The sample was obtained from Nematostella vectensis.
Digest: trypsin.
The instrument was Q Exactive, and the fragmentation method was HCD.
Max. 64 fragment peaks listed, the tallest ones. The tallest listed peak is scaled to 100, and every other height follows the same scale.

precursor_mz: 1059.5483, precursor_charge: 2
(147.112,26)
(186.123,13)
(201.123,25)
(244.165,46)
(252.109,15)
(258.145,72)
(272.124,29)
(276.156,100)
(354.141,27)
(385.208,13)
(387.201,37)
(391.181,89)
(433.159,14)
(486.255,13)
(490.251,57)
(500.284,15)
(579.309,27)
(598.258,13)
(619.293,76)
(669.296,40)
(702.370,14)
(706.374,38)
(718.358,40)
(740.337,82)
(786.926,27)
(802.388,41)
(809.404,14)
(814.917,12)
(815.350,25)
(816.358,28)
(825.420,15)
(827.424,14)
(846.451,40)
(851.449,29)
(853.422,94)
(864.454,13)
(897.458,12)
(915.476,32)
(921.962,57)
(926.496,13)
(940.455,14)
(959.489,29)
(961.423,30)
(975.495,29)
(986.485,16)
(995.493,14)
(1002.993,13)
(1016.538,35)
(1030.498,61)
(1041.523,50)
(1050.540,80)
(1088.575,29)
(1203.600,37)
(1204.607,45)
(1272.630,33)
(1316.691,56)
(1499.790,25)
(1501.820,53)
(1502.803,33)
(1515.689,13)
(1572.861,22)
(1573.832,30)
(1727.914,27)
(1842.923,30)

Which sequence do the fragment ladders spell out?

The precursor m/z of 1059.5483 at charge 2+ translates to a neutral mass of 2117.082 Da.

y series, reading in from the C-terminus, initial value water plus a proton (19.018):
y1 147.112: +128.094 = K
y2 276.156: +129.044 = E
y3 391.181: +115.025 = D
y4 490.251: +99.070 = V
y5 619.293: +129.042 = E
y6 718.358: +99.065 = V
y7 846.451: +128.093 = K
y8 975.495: +129.044 = E
y9 1088.575: +113.080 = L/I
y10 1203.600: +115.025 = D
y11 1316.691: +113.091 = L/I
y13 1501.820: +185.129 = a gap consistent with G + K
y14 1572.861: +71.041 = A
MH+ - last y ion: 545.23 = a gap (residues unknown)

b series, read from the N-terminus, beginning at a proton (1.007):
b2 201.123: +200.116 = a gap consistent with L/I + S, or T + V
b ion 802.388: +601.265 = a gap (residues unknown)
b ion 915.476: +113.088 = L/I
b ion 1030.498: +115.022 = D
b ion 1272.630: +242.132 = a gap consistent with E + L/I, or K + N
b ion 1499.790: +227.160 = a gap consistent with K + V
b ion 1727.914: +228.124 = a gap consistent with D + L/I, or E + V
b ion 1842.923: +115.009 = D
MH+ - H2O - last b ion: 257.16 = a gap consistent with E + K, or R + T

Given the precursor mass, the b ion at 201.123 and the y ion at 1572.861 break bonds that are 345.11 apart: a gap (residues unknown)

Putting the steps together: (200.116 Da)(345.11 Da)A(185.129 Da)LDLEKVEVDEK. This is not a full sequence. L stands for leucine or isoleucine, which have the same mass.

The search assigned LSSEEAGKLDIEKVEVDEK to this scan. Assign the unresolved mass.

LS weighs 200.116, for the gap of 200.116.
SEE weighs 345.117, for the gap of 345.11.
GK weighs 185.116, for the gap of 185.129.
Its calculated mass is 2117.074 Da, and the precursor gives 2117.082.

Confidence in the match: 0.99
Peak annotations:
ion	m/z
y(1)+	147.112
y(2)+	276.156
y(3)+	391.181
y(4)+	490.251
y(5)+	619.293
y(6)+	718.358
y(7)+	846.451
y(8)+	975.495
y(9)+	1088.575
y(10)+	1203.600
y(11)+	1316.691
y(13)+	1501.820
y(14)+	1572.861
y(14)++	786.926
y(15)++	851.449
y(17)++	959.489
y(18)++	1002.993
b(2)+	201.123
b(8)+	802.388
b(9)+	915.476
b(10)+	1030.498
b(12)+	1272.630
b(14)+	1499.790
b(15)++	814.917
b(16)+	1727.914
b(16)++	864.454
b(17)+	1842.923
b(17)++	921.962
b(18)++	986.485
y(2)-H2O+	258.145
b(9)-H2O+	897.458
precursor-H2O++	1050.540
GK internal	186.123
SSEE internal	433.159
DIEK internal	486.255
y(10)+ 13C	1204.607